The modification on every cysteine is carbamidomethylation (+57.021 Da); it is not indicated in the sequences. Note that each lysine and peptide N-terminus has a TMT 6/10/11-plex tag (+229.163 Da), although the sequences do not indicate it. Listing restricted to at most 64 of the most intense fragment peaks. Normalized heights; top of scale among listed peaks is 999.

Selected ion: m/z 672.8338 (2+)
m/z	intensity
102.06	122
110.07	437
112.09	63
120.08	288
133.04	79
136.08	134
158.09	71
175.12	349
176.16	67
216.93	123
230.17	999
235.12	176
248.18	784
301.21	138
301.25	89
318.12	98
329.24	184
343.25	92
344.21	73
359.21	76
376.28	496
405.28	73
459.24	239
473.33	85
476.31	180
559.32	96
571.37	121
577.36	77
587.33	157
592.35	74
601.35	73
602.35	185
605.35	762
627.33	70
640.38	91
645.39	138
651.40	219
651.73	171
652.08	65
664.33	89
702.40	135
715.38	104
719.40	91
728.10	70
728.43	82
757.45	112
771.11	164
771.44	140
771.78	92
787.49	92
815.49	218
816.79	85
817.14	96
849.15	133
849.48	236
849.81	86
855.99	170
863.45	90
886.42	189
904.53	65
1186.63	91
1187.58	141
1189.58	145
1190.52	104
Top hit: NDFLGSFCR (probable)
Formula: C56[13C]4H90N15[15N]O17S
Matched intensity: 24%
Organism: Rattus norvegicus
Residues whose order the peaks leave open: F3-L4, G5-S6, F7-C8
Explained peaks: 230.17 whole tag | 175.12 y1 | 120.08 immonium F | 459.24 b2 | 886.42 y7 | 318.12 y2-NH3 | 719.40 b4 | 863.45 b6 | 133.04 immonium C(cam) | 344.21 b1 | 158.09 y1-NH3 | 112.09 immonium R-NH3

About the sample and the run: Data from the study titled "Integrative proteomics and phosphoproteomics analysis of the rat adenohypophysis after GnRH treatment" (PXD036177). Derived from Rattus norvegicus. Sample details: material: adenohypophysis; multiplexed conditions: negative control and GnRH (gonadorelin) treated. The peptides result from digestion with trypsin. Fragmentation: HCD; instrument: Q Exactive HF.